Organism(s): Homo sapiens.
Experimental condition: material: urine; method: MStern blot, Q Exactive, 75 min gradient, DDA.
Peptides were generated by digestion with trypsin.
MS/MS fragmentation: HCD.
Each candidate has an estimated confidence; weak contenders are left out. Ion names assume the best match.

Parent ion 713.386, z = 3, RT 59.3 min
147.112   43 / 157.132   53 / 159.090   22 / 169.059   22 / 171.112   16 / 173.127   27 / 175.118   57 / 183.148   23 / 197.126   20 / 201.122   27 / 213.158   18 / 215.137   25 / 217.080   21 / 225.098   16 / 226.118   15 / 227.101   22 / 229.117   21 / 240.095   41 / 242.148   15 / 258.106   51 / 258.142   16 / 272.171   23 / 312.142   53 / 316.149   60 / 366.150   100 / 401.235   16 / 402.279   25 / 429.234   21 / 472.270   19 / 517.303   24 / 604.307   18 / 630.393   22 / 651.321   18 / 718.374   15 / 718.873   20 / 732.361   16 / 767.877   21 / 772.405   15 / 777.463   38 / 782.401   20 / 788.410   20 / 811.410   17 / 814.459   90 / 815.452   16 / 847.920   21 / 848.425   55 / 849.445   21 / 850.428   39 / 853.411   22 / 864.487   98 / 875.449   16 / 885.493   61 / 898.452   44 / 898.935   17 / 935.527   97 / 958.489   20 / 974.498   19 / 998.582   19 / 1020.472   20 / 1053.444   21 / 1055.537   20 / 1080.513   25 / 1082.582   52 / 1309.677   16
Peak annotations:
y1: 175.118
y3: 402.279
y4: 517.303
y5: 630.393
y6: 777.463
y7: 864.487
y8: 935.527
y9: 1082.582
b2: 258.106
b9: 1055.537
y14-NH3²⁺: 811.410
y15-NH3²⁺: 875.449
b2-H2O: 240.095
Peptide call: EQIKSLNNQFASFIDKVR at M+1, highly likely
Mods: none
Molecular formula: C95H153N27O29
Calculated monoisotopic mass: 2136.1328 Da
Cleavages seen: 9 of 17
Source protein: Keratin, type II cytoskeletal 1 (KRT1, P04264)
Protein positions: 182-199
Protein's organism: Homo sapiens
Measured neutral mass: 2137.136 Da (M+1 peak)
Stretches of unproven order: E1-Q2, I3-Q9, K16-V17